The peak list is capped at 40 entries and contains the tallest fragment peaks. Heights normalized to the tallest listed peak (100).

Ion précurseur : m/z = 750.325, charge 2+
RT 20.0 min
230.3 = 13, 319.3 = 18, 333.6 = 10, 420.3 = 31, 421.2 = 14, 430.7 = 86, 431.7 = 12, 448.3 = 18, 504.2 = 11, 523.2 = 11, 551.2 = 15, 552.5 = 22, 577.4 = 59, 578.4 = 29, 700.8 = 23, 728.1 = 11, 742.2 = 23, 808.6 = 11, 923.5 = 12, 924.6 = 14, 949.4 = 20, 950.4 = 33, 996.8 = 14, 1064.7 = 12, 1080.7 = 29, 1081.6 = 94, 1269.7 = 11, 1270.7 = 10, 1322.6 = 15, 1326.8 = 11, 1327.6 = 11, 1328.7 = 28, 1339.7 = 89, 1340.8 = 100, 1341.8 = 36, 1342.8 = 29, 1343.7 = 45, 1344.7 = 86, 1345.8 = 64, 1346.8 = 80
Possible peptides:
* [TMTpro]-DMPC[Carbamidomethyl]DEESGR (confidence 99%)
PTMs: a TMTpro tag on the N-terminus and carbamidomethylation on C4 | Molecular formula: C52[13C]7H95N15[15N]2O24S2 | Bonds covered: 6 of 9 | Protein match: Laminin subunit beta-3 (LAMB3, Q13751) | Location: 441-450 | Observed mass: 1498.635 Da | Order taken from the database: P3-C4, S8-R10
Matched peaks:
mz,ion
319.3,y3
420.3,b1
448.3,y4
523.2,a2
551.2,b2
577.4,y5
578.4,y5 M+1
808.6,b4
923.5,b5
949.4,y8
1080.7,y9

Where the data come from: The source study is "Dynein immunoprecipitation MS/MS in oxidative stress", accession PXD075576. Derived from Homo sapiens. Proteolytic enzyme: trypsin. Acquired on Orbitrap Eclipse with HCD. The fragment scans are low resolution (about ±0.5 m/z).